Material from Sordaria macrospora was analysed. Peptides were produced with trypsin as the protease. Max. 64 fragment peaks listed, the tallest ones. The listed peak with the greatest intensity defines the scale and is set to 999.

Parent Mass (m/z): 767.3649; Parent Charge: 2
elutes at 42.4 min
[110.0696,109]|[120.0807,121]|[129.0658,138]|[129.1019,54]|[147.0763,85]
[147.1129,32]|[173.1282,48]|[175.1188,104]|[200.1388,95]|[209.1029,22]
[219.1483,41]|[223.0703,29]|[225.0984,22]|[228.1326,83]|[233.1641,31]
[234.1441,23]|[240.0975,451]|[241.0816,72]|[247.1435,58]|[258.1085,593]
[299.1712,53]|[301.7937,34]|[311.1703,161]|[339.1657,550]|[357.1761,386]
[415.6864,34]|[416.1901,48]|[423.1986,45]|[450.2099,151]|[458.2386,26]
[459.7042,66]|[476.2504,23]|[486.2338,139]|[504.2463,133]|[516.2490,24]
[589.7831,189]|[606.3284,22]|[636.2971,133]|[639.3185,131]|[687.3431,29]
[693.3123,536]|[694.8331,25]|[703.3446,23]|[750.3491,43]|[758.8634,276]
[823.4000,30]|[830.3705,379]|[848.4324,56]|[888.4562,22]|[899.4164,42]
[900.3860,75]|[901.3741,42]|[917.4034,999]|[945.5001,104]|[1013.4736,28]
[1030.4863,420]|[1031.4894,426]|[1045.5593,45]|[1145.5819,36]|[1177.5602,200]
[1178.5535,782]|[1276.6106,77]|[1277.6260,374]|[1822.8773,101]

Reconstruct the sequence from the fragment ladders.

The precursor appears at m/z 767.3649 with charge 2+; its neutral mass is 1532.715 Da.

For the y series, read from the C-terminus and start from water plus a proton (19.018):
y1 175.1188: +156.1010 = R
y? 450.2099: +275.0911 = maybe M(+15.99) + Q; order not shown
y? 636.2971: +186.0872 = W
y? 693.3123: +57.0152 = G
y? 830.3705: +137.0582 = H
y? 917.4034: +87.0329 = S
y? 1030.4863: +113.0829 = L/I
y? 1177.5602: +147.0739 = F
y? 1276.6106: +99.0504 = V
From the last y ion to the intact peptide (MH+): 257.11 = maybe A + W, or E + Q; order not shown

b-ion ladder, read starting at the N-terminus, from a single proton (1.007):
b2 258.1085: +257.1012 = maybe A + W, or C(+57.02) + P, or E + Q; order not shown
b3 357.1761: +99.0676 = V
b4 504.2463: +147.0702 = F

What the steps support is (257.1012 Da)VFLSHGW(275.0911 Da)R; they leave the rest open. L is written for L/I.

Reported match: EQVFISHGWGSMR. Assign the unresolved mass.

257.1012 Da is EQ, whose residues add up to 257.101.
275.0911 Da is GSM, whose residues add up to 275.094.
Peptide mass: 1532.719 Da (calculated).

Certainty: 0.99
Ion assignments: 175.1188 (y1), 450.2099 (y4), 636.2971 (y5), 693.3123 (y6), 830.3705 (y7), 415.6864 (y7(2+)), 917.4034 (y8), 1030.4863 (y9), 1177.5602 (y10), 1276.6106 (y11), 258.1085 (b2), 357.1761 (b3), 504.2463 (b4), 900.3860 (y8-NH3), 1013.4736 (y9-NH3), 240.0975 (b2-H2O), 241.0816 (b2-NH3), 339.1657 (b3-H2O), 486.2338 (b4-H2O), 687.3431 (b6-NH3), 823.4000 (b7-H2O), 476.2504 (a4), 758.8634 (precursor-NH3(2+)), 200.1388 (int(QV-CO)), 219.1483 (int(VF-CO)), 225.0984 (int(SH)), 228.1326 (int(QV)), 247.1435 (int(VF)), 110.0696 (imm(H)), 120.0807 (imm(F)), 1031.4894 (y9 M+1)